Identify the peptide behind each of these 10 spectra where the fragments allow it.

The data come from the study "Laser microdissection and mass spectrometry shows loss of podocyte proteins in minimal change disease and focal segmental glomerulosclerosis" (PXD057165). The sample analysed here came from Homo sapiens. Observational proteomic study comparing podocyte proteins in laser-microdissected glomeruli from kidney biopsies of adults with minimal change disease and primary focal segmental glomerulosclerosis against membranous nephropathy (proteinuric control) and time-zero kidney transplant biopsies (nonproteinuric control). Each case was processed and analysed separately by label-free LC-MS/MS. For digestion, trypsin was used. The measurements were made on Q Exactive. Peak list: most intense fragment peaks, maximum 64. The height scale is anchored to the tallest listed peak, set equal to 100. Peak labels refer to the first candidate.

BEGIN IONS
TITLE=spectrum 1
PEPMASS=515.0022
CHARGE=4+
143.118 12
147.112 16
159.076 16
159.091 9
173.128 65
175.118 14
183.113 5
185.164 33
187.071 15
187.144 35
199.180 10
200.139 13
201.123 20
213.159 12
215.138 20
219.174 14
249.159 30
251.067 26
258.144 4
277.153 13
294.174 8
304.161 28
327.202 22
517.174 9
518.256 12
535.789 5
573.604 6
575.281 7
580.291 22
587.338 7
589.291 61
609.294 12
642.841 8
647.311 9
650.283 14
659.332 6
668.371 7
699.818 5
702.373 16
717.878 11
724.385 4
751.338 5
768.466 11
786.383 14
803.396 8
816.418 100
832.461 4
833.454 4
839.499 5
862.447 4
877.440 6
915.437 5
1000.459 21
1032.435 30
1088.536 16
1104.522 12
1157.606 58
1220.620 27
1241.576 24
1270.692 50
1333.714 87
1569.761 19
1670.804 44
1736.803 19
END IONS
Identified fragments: y1 +K (147.112), y4 +FHR (587.338), y4^2 (294.174), y5 +D (702.373), y8 +C[+57.0215]IE (1104.522), y9 +H (1241.576), y12 +SQI (1569.761), y13 +T (1670.804), b2 +TV (201.123), b8 (816.418), b2-H2O (183.113), a2 (173.128)
Candidate sequences:
1) TVDATSQIHC[+57.0215]IEDFHRK [99%]
Precursor error: +0.0 ppm | Measured neutral mass: 2055.980 Da | Termini: one end was not made by the enzyme | Order not shown by the fragments: T1-V2, D3-A4, S6-I8, C10-E12, F14-R16

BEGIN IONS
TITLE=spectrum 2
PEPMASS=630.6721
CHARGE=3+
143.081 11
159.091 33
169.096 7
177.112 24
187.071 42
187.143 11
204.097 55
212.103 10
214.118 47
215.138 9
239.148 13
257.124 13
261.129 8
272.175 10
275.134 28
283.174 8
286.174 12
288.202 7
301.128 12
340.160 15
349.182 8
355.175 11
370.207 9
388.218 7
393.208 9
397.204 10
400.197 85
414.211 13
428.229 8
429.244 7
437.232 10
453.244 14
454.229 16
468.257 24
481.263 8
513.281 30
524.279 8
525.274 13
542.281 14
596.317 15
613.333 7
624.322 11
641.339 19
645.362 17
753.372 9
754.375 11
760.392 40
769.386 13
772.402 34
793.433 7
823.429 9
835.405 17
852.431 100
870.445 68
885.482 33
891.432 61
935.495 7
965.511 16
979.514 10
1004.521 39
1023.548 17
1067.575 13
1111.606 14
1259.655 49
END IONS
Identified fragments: y5 (645.362), y6 +D (760.392), y7 +M (891.432), y8 +L (1004.521), b6 (772.402), b7 +L (885.482), b4-NH3^2 (257.124), b9-H2O (1111.606)
Candidate sequences:
1) C[+57.0215]QKLELLLMDNLRDK picked at isotope +1 [80%]
2) something unlisted [20%]
Measured neutral mass: 1888.994 Da (M+1 peak)

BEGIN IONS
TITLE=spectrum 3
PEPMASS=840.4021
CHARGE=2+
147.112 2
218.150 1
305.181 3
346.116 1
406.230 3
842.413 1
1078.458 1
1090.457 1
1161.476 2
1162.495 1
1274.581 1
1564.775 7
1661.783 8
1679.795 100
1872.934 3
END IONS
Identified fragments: no ion series assigned
Candidate sequences: unassigned
Measured neutral mass: 1678.790 Da

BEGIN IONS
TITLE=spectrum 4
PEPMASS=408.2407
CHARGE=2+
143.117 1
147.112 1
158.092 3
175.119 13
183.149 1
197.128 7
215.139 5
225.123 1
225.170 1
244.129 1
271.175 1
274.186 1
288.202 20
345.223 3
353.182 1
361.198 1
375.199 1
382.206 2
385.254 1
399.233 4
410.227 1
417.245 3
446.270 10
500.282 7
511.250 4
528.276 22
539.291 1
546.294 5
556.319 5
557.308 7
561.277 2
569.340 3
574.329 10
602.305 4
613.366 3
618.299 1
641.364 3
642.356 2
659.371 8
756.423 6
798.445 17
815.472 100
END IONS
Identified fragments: y1 +R (175.119), y2 +V (274.186), y3 +A (345.223), y4 +T (446.270), y5 +Q (574.329), b6 (641.364), y1-NH3 (158.092), y5-H2O (556.319), y5-NH3 (557.308), b2-NH3 (225.123), b3-NH3 (353.182), a6 (613.366), parent-H2O^2 (399.233), parent (815.472)
Candidate sequences:
1) LQQTAVR [90%]
Precursor error: +0.9 ppm | Measured neutral mass: 814.467 Da | Order not shown by the fragments: L1-Q2

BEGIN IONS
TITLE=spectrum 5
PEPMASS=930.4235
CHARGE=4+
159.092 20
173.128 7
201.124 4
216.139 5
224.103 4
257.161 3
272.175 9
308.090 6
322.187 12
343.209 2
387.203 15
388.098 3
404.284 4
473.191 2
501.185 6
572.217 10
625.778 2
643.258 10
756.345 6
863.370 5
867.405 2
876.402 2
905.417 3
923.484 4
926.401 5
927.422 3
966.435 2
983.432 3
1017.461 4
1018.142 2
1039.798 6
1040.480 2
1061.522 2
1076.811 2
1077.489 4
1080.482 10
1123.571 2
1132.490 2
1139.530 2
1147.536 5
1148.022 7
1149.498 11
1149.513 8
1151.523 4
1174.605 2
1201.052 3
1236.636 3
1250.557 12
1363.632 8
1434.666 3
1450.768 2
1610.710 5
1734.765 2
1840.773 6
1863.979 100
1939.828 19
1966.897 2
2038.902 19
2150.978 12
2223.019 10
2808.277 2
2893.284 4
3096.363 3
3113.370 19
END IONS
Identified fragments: no ion series assigned
Candidate sequences: not identified
Measured neutral mass: 3717.665 Da

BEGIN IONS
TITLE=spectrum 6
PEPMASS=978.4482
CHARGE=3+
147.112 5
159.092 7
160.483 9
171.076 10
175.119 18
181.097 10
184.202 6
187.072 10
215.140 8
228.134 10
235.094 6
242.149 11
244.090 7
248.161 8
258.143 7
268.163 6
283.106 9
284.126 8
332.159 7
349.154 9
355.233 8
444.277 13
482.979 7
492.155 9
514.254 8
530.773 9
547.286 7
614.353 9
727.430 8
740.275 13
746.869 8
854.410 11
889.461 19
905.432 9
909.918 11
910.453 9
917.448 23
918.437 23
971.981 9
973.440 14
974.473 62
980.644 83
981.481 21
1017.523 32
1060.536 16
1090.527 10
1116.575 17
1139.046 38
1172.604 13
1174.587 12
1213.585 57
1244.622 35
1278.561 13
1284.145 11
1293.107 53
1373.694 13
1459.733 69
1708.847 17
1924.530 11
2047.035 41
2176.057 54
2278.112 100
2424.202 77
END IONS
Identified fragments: y1 +K (147.112), y2 +T (248.161), y4 +PV (444.277), y10 (1060.536), y10^2 (530.773), y17^2 (974.473), y18 +V (2047.035), y19 +E (2176.057), y20^2 +T (1139.046), y21 +F (2424.202), b2 +EG (187.072), b4-H2O (492.155), b6-H2O (740.275), internal-IGS (258.143)
Candidate sequences:
1) EGYC[+57.0215]FTEVLQNMC[+57.0215]QIGSSNRN[+0.9840]PVTK [55%]
2) EGYC[+57.0215]FTEVLQNMC[+57.0215]QIGSSN[+0.9840]RNPVTK [30%]
3) something unlisted [15%]
The peaks do not settle the modification site.
Measured neutral mass: 2932.323 Da

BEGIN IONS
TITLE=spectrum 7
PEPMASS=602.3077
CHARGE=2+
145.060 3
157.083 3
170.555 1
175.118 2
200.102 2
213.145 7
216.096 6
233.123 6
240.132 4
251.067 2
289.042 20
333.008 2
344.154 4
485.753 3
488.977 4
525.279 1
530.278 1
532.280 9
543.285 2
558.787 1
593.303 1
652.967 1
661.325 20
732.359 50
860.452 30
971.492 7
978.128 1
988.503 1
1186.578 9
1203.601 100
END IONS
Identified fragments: y1 +R (175.118), y5 (532.280), y6 +E (661.325), y7 +A (732.359), y8 +K (860.452), y9 +Q (988.503), y10^2 +A (530.278), y11^2 +G (558.787), b2 +SG (145.060), b3 +A (216.096), b4 +Q (344.154), b6 +KA (543.285), y9-NH3 (971.492), y9-H2O^2 (485.753), b6-H2O (525.279), parent-H2O^2 (593.303), parent (1203.601), internal-AQ (200.102)
Candidate sequences:
1) SGAQKAETAANR [99%]
Precursor error: +0.4 ppm | Measured neutral mass: 1202.601 Da | Termini: one end was not made by the enzyme | Order not shown by the fragments: T8-N11

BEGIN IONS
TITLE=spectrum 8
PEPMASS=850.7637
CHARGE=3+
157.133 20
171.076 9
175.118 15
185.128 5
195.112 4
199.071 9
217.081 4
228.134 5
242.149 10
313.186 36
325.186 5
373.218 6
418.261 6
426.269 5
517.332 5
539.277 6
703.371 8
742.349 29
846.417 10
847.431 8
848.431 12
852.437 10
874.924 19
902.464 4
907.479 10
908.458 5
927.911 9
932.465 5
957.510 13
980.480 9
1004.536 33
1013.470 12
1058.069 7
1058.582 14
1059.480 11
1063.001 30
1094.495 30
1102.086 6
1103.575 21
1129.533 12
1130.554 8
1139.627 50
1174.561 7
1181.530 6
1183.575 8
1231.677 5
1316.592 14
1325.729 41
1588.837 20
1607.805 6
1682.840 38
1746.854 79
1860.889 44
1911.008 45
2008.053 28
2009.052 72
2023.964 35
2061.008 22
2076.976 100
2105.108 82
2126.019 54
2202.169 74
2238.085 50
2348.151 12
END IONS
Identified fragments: no ion series assigned
Candidate sequences: unknown
Measured neutral mass: 2549.269 Da

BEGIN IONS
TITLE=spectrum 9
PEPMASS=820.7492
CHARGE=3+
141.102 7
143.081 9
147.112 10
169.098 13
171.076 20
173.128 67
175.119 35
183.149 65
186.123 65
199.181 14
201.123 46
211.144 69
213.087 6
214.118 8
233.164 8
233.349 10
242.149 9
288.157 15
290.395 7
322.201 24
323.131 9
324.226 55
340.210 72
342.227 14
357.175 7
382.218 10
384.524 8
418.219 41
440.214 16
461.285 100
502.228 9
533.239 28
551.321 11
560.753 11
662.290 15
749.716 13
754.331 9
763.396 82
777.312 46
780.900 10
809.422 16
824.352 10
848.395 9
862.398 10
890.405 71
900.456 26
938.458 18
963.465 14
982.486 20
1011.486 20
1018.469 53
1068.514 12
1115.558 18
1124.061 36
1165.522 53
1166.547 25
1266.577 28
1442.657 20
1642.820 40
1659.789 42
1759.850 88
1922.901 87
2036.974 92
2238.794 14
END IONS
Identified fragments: y1 +K (147.112), y5 (551.321), y7 +PD (763.396), y8 +H (900.456), y16 (1759.850), y17 +Y (1922.901), b2 +NV (214.118), y9-NH3 (1011.486), a2 (186.123), internal-VAA (242.149), internal-PIL (324.226), internal-DVAA (357.175)
Candidate sequences:
1) NVPILYTASQAC[+57.0215]LQHPDVAAYK picked at isotope +1 [45%]
2) NVPILYTASQ[+0.9840]AC[+57.0215]LQHPDVAAYK [15%]
3) NVPILYTASQAC[+57.0215]LQ[+0.9840]HPDVAAYK [10%]
4) something unlisted [30%]
Measured neutral mass: 2459.226 Da (M+1 peak)

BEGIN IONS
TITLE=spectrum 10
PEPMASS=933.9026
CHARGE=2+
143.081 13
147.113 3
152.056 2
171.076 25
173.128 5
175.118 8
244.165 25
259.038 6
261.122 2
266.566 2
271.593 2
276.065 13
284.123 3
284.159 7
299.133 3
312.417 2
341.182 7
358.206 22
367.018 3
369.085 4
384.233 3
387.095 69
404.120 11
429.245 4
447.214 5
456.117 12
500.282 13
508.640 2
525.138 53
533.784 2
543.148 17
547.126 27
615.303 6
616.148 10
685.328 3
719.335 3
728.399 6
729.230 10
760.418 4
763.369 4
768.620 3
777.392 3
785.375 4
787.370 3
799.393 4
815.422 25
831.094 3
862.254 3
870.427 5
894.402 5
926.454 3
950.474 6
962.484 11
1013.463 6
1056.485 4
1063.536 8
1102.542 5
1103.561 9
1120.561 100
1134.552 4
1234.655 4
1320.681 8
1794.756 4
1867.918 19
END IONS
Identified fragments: y1 +K (147.113), y2 +P (244.165), y3 +N (358.206), y4 +A (429.245), y5 +A (500.282), y6 +D (615.303), y7 +L (728.399), y8 +S (815.422), y9 +F (962.484), y10 +T (1063.536), y11 +G (1120.561), y13 +SL (1320.681), b2 +C[+39.9949]D (259.038), b3 +Q (387.095), b4 +C[+57.0215] (547.126), y3-NH3 (341.182), y11-H2O (1102.542), b3-H2O (369.085), b5-H2O (616.148), b6-H2O (729.230), internal-AA (143.081), internal-DQC[+57.0215] (404.120)
Candidate sequences:
1) C[+39.9949]DQC[+57.0215]SLGTFSLDAANPK [75%]
2) something unlisted [25%]
Measured neutral mass: 1865.791 Da